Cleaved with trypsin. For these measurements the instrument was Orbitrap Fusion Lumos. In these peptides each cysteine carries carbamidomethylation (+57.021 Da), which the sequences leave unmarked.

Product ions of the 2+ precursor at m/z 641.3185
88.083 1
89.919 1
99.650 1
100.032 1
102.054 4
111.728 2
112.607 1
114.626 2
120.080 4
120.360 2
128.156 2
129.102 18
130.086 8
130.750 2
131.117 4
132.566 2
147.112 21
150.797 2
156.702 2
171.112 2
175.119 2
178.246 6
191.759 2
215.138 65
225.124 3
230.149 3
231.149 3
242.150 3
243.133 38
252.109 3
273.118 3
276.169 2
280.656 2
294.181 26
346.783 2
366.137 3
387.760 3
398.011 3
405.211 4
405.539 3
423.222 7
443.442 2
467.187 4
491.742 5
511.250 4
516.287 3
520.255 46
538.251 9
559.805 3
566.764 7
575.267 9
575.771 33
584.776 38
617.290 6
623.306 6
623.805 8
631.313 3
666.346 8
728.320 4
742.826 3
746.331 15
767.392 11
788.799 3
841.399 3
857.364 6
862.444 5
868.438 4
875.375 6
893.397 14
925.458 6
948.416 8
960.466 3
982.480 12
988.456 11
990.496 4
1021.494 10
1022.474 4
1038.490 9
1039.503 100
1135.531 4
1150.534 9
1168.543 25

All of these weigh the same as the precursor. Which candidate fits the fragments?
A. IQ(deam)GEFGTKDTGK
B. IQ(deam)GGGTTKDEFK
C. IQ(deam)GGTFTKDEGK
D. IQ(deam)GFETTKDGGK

B, peptide IQ(deam)GGGTTKDEFK. Looking at matched b and y ions, we get 10 for A, 17 for B, 10 for C and 11 for D.

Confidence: 99%
Ion assignments:
147.112: y1
294.181: y2
423.222: y3
538.251: y4
666.346: y5
767.392: y6
868.438: y7
925.458: y8
982.480: y9
491.742: y9++
1039.503: y10
520.255: y10++
1168.543: y11
584.776: y11++
243.133: b2
988.456: b10
1135.531: b11
129.102: y1-H2O
130.086: y1-NH3
276.169: y2-H2O
405.211: y3-H2O
1021.494: y10-H2O
1022.474: y10-NH3
511.250: y10-H2O++
1150.534: y11-H2O
575.771: y11-H2O++
225.124: b2-H2O
841.399: b9-H2O
215.138: a2
960.466: a10
230.149: int. TK
273.118: int. GGGT
102.054: immonium E
120.080: immonium F